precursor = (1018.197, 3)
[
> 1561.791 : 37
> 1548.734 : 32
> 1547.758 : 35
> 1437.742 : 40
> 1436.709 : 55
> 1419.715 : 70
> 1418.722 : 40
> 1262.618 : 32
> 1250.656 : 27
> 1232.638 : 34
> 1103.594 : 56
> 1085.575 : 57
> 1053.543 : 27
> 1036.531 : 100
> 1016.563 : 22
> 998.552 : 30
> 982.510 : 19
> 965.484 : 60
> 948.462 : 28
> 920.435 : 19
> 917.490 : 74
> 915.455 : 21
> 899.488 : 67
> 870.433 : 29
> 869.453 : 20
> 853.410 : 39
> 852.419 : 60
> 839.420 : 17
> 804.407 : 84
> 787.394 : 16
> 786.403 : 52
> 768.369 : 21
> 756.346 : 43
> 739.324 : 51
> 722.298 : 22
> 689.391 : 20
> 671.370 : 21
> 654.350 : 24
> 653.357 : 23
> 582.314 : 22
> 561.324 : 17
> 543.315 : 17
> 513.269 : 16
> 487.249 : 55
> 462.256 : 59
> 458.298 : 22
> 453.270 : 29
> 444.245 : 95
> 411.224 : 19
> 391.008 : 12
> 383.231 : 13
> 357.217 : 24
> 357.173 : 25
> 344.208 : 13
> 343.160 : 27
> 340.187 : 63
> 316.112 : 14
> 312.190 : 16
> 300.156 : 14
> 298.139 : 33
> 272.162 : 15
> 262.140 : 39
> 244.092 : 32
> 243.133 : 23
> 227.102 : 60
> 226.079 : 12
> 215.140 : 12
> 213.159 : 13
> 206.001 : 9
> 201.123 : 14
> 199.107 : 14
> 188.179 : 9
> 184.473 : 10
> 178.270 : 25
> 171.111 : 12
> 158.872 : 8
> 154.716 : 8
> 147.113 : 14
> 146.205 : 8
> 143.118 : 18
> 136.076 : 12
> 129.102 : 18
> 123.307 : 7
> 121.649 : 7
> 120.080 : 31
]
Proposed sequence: unidentified
Observed mass: 3051.569 Da

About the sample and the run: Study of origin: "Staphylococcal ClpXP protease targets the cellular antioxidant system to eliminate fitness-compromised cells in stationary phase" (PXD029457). The sample was sourced from Staphylococcus aureus. Digestion was done with trypsin. MS instrument: Orbitrap Fusion Lumos.